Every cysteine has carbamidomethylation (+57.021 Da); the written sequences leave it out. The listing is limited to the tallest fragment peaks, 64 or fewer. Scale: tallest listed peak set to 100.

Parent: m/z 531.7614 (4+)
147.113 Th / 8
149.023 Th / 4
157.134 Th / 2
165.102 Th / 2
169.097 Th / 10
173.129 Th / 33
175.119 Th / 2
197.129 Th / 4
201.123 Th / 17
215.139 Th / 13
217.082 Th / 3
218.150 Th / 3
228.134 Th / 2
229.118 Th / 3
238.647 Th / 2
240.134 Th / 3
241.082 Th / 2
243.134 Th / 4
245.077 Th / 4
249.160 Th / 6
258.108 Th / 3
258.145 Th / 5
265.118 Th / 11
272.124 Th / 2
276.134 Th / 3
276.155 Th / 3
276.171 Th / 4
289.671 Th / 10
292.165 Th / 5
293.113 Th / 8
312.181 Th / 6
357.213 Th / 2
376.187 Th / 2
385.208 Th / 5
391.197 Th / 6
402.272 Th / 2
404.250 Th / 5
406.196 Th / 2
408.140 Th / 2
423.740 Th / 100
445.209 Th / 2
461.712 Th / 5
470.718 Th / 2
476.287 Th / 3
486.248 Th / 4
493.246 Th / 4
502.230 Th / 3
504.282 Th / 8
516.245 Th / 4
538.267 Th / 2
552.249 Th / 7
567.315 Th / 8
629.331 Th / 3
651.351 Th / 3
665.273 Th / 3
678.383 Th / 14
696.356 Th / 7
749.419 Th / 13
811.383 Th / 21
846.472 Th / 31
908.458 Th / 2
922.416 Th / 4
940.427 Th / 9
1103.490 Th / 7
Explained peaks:
y1	147.113
y2-18	258.145
y2	276.155
b2	276.171
int(KDI)	357.213
int(DIF)	376.187
b3	391.197
y3	404.250
y6^2	406.196
int(YEN(deam))	408.140
y7-18^2	461.712
y7^2	470.718
a4	476.287
b4	504.282
y8^2	552.249
y4	567.315
b5	651.351
y5	696.356
y6	811.383
b7	908.458
y7-18	922.416
y7	940.427
y8	1103.490
Proposed sequence: FKDIFQEIYEN(deam)EYKEK, firm, 99%
Mods: deamidation on N11 | Theoretical neutral mass: 2123.0099 Da | Precursor error: +3.1 ppm | Bond coverage: 13 of 15 | Protein's organism: Acetivibrio thermocellus | Observed mass: 2123.016 Da

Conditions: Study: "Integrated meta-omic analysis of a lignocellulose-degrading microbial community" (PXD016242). The sample: organism: SEM1b microbial consortium (Ruminiclostridium thermocellum, Coprothermobacter proteolyticus, Methanothermobacter thermautotrophicus and others); material: cells from culture; medium: spruce cellulose medium; time: 23 h. The peptides result from digestion with trypsin. MS/MS on Q Exactive, fragmentation by HCD.